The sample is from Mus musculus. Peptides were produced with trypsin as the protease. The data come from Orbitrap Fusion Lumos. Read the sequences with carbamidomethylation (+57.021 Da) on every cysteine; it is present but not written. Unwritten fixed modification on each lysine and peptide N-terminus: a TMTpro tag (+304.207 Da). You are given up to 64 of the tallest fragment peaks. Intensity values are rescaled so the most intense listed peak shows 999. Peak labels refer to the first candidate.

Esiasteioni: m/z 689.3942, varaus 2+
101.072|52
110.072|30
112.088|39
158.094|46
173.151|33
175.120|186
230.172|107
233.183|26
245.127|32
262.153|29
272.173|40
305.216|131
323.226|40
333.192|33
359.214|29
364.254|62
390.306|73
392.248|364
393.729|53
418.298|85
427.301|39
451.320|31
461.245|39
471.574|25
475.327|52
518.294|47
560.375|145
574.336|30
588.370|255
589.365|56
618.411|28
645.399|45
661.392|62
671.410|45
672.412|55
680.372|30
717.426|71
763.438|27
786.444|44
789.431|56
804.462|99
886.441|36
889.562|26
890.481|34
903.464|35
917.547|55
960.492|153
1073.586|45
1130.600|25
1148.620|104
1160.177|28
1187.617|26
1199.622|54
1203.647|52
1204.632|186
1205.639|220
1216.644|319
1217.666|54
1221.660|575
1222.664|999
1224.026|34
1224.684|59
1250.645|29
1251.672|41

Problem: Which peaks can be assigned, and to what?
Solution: 175.120 = y1, 262.153 = y2, 333.192 = y3, 461.245 = y4, 574.336 = y5, 789.431 = y7, 903.464 = y8, 960.492 = y9, 418.298 = b1, 475.327 = b2, 589.365 = b3, 717.426 = b4, 804.462 = b5, 917.547 = b6, 1203.647 = b9, 158.094 = y1-17, 245.127 = y2-17, 886.441 = y8-17, 786.444 = b5-18, 390.306 = a1, 101.072 = immonium Q, 112.088 = immonium R-17, 305.216 = tag ion

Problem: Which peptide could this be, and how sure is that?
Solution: LGNQSLQASR
Posterior probability: 99%

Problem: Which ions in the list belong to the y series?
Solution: y1, y2, y3, y4, y5, y7, y8 and y9.

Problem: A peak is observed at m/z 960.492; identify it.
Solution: That peak, m/z 960.492, is y9: the last 9 residues (GNQSLQASR), charge 1+.

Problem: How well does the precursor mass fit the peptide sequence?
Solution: Calculated m/z: 689.3921; error: +3.0 ppm.